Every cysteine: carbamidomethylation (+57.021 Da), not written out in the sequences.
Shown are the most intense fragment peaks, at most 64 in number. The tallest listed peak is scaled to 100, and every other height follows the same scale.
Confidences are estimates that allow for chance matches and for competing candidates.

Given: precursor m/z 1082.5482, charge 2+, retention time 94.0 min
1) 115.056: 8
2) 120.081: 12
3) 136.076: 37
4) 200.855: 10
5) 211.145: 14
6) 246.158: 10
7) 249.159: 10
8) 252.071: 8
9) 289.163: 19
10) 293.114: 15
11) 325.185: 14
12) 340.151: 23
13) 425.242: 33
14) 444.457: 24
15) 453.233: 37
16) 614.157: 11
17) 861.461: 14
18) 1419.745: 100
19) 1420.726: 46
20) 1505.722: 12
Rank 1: [-17.0265]-QDILYEPLNAYLCTVVGGR (fairly confident, 90%)
Modified residues: cyclisation to pyroglutamate on the N-terminus | Precursor mass error: +6.8 ppm | Matched intensity: 67% | Measured neutral mass: 2163.082 Da
Identified fragments:
  136.076 imm. Y
  211.145 int. PL
  289.163 y3
  293.114 int. YE
  325.185 int. PLN
  340.151 b3
  425.242 a4
  453.233 b4
  861.461 y8
  1419.745 y13

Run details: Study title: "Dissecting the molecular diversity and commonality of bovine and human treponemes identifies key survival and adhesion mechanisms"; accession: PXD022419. Proteolysis was carried out with trypsin. The experiment used Q Exactive as its mass spectrometer.